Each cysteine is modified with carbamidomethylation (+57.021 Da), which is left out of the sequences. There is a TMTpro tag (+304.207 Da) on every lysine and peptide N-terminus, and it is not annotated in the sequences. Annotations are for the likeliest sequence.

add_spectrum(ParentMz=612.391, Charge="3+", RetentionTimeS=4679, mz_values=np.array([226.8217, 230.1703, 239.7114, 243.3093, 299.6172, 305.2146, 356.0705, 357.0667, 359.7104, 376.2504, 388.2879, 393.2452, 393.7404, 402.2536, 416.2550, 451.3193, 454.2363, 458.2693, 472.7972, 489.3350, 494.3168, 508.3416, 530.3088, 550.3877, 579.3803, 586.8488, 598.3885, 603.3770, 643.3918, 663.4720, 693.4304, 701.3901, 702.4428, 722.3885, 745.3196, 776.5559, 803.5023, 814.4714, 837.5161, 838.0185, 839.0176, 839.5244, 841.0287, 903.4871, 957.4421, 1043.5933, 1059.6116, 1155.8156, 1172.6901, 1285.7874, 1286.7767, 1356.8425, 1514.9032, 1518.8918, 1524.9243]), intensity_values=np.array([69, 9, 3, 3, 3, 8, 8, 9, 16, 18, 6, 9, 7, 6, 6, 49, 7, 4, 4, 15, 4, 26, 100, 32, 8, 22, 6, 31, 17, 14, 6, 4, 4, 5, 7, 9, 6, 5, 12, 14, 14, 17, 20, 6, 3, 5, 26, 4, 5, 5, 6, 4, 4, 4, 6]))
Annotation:
y_1 +K 451.3193
y_2 +V 550.3877
y_3 +L 663.4720
y_4 +I 776.5559
b_3++ +RQE 359.7104
b_4++ +I 416.2550
b_5++ +I 472.7972
b_6 +D 1059.6116
b_6++ 530.3088
b_7 +I 1172.6901
b_7++ 586.8488
b_8 +L 1285.7874
b_8++ 643.3918
y_9-H2O 1356.8425
b_3-NH3 701.3901
b_4-NH3 814.4714
cleaved tag 305.2146
Proposed sequence: RQEIIDILVK, probability 0.99
Calculated monoisotopic mass: 1834.1537 Da | Explained intensity: 45% | Cleavages seen: 7 of 9 | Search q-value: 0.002 | Protein match: Uncharacterized protein (Bd1787, Q6MM57) | Residues: 85-94 | Order not fixed by the main ion series: R1-E3

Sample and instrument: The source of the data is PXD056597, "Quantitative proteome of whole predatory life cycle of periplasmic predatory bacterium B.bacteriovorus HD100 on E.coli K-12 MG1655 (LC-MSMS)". Biological source: Bdellovibrio bacteriovorus HD100. Experimental condition: strain: HD100 and K-12 MG1655; material: cell pellet; genotype: wild type; medium: Ca/HEPES buffer. The peptides come from proteins digested with trypsin. MS/MS acquired on Orbitrap Fusion Lumos.